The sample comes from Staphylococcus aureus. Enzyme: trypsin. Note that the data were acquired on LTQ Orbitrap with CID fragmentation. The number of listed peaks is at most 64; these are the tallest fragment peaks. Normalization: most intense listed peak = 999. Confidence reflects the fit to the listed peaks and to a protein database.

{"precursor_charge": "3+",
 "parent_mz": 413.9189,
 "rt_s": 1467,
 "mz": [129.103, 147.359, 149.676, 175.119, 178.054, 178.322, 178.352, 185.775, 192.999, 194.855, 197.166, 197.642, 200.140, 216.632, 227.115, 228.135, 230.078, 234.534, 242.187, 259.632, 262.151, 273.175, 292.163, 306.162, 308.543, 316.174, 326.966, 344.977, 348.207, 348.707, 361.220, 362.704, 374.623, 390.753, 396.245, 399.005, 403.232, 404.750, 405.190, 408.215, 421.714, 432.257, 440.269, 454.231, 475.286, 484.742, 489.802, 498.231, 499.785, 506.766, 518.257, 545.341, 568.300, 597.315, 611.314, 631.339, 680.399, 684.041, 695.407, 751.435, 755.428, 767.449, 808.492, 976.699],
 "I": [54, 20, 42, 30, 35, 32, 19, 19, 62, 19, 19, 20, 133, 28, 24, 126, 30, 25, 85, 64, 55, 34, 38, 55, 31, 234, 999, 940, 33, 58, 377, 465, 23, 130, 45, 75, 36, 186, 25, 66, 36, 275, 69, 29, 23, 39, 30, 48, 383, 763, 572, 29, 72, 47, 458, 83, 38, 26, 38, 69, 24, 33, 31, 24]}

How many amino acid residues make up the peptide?
It has 12 residues.

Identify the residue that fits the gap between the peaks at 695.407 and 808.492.
Delta = 113.085; match: leucine or isoleucine (L/I) (residue mass 113.084).

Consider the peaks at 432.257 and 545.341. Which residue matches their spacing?
Taking the difference yields 113.084, in agreement with leucine or isoleucine (L/I), residue mass 113.084.

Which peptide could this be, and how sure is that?
IKPGLADLAVSR (prob. 99%)

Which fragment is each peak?
175.119 [y(1)+], 216.632 [y(4)++], 242.187 [b(2)+], 262.151 [y(2)+], 273.175 [y(5)++], 348.207 [b(7)++], 361.220 [y(3)+], 404.750 [b(8)++], 432.257 [y(4)+], 440.269 [b(9)++], 454.231 [PGLAD internal], 489.802 [b(10)++], 499.785 [y(10)++], 545.341 [y(5)+], 695.407 [b(7)+], 808.492 [b(8)+]

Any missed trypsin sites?
The peptide contains none.

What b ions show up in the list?
b2, b7, b8, b9 and b10.

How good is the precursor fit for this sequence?
With a calculated m/z of 413.9188, the error comes to +0.2 ppm.

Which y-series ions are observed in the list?
y1, y2, y3, y4, y5 and y10.